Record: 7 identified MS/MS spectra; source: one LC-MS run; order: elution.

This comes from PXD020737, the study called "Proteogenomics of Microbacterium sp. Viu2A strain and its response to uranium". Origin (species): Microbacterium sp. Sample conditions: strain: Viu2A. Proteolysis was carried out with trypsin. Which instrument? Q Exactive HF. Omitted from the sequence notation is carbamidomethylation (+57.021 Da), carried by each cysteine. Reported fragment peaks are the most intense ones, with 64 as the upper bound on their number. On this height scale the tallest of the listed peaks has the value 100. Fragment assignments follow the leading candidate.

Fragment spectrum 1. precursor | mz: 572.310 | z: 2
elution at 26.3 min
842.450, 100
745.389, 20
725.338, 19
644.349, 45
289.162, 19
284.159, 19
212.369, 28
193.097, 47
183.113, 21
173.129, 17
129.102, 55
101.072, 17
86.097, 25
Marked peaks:
- 289.162: y3 +GGR
- 644.349: y7
- 745.389: y8 +T
- 842.450: y9 +P
- 183.113: b2-H2O
- 284.159: b3-H2O
- 173.129: a2
- 101.072: imm. Q
Sequences that fit:
  VTTPTGQAVGGR | probable
Chemical formula: C47H82N16O17
Intensity explained: 60%

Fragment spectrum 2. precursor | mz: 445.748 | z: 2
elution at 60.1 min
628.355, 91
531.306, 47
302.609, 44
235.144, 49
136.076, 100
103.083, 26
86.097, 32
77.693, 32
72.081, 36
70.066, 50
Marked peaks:
- 531.306: y4
- 628.355: y5 +P
- 235.144: a2
- 70.066: imm. P
- 72.081: imm. V
- 136.076: imm. Y
Sequences that fit:
  VYPWVAR | probable
Chemical formula: C44H63N11O9
Intensity explained: 74%

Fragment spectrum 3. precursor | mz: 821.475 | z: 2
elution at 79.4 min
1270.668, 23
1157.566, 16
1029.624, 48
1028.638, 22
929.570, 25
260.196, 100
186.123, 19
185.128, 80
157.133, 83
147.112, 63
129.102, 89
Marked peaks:
- 147.112: y1 +K
- 260.196: y2 +I
- 929.570: y8
- 1028.638: y9 +V
- 185.128: b2 +AL
- 129.102: y1-H2O
- 157.133: a2
- 186.123: GK internal
Sequences that fit:
  ALEDGKVESLNLIIK | probable
Chemical formula: C73H128N18O24
Intensity explained: 85%

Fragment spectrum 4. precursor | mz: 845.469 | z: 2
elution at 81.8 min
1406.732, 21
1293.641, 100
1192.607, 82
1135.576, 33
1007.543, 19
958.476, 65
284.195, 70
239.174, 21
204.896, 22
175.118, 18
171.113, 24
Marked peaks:
- 175.118: y1 +R
- 1007.543: y10
- 1135.576: y12 +GA
- 1192.607: y13 +G
- 1293.641: y14 +T
- 1406.732: y15 +I
- 171.113: b2 +VA
- 284.195: b3 +I
Sequences that fit:
  VAIITGGASGIGFATAQR | probable
Chemical formula: C74H124N22O23
Intensity explained: 77%

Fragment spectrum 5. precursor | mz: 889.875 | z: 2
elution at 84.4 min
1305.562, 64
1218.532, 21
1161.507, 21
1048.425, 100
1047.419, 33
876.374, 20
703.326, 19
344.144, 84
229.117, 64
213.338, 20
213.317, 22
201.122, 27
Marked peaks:
- 703.326: y5
- 1047.419: y9
- 229.117: b2 +DL
- 344.144: b3 +D
- 201.122: a2
Sequences that fit:
  DLDMSGLGDGDNWNNR | probable
Chemical formula: C71H107N23O29S
Intensity explained: 46%

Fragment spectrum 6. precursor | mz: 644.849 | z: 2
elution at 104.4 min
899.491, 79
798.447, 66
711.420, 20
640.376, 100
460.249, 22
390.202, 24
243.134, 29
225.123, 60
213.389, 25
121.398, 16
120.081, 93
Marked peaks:
- 640.376: y6
- 711.420: y7 +A
- 798.447: y8 +S
- 899.491: y9 +T
- 243.134: b2 +[+42.0106]-SL
- 390.202: b3 +F
- 225.123: b2-H2O
- 120.081: imm. F
Sequences that fit:
  [+42.0106]-SLFTSAPASLPR | probable
Chemical formula: C58H93N15O18
Intensity explained: 88%

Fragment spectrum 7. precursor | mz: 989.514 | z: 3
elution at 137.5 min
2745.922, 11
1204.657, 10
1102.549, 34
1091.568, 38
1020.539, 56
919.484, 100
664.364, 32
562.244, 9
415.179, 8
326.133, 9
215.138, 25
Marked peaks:
- 664.364: y6
- 919.484: y9 +PSA
- 1020.539: y10 +T
- 1091.568: y11 +A
- 1204.657: y12 +I
- 215.138: b2 +TL
- 1102.549: b10
- 415.179: AEVD internal
Sequences that fit:
  TLIQQDFANAFAEVDVIATPSAPTTAFK | probable
Chemical formula: C135H208N32O43
Intensity explained: 92%